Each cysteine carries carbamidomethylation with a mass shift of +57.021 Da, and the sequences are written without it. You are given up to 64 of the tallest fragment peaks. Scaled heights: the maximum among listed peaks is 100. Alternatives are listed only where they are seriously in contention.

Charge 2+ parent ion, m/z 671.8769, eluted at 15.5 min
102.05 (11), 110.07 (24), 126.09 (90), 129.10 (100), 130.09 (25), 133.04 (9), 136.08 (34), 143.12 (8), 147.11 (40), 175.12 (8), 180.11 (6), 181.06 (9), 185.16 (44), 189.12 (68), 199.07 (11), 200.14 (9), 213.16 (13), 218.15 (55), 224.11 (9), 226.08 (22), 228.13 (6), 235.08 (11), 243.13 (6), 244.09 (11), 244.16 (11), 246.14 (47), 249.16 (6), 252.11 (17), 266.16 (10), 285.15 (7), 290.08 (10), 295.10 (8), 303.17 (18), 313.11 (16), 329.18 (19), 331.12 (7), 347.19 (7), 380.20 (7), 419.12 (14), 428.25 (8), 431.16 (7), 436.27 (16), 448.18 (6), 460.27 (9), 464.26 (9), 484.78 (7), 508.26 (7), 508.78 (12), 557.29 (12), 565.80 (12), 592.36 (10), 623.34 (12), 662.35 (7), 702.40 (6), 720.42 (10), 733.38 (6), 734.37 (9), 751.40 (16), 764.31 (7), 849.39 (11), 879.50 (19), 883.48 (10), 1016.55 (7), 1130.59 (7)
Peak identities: y1 +K at 147.11, y2 +A at 218.15, y3 +E at 347.19, y4 +L at 460.27, y5 +Y at 623.34, y6 +Q at 751.40, y7 +K at 879.50, y8 +H at 1016.55, y8²⁺ at 508.78, y9 +N at 1130.59, y9²⁺ at 565.80, b2 +LV at 213.16, b4 +NH at 464.26, b5 +K at 592.36, b6 +Q at 720.42, b7 +Y at 883.48, y1-H2O at 129.10, y1-NH3 at 130.09, y2-H2O at 200.14, y3-H2O at 329.18, y5-H2O²⁺ at 303.17, y6-H2O at 733.38, y6-NH3 at 734.37, y9-NH3²⁺ at 557.29, b6-H2O at 702.40, a2 at 185.16, a4 at 436.27, internal NH-CO at 224.11, internal LE at 243.13, internal NH at 252.11, internal HK at 266.16, internal NHK at 380.20, internal NHKQ at 508.26, immonium E at 102.05, immonium H at 110.07, immonium Y at 136.08
Possible identities:
1) LVNHKQYLEAK | 0.99
Mods: none; Chemical formula: C61H99N17O17; Mass error: -0.9 ppm; Share of listed intensity explained: 59%; Measured neutral mass: 1341.739 Da

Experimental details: Conditions of this sample: run type: standard. The method of fragmentation was HCD. Source: synthetic peptides.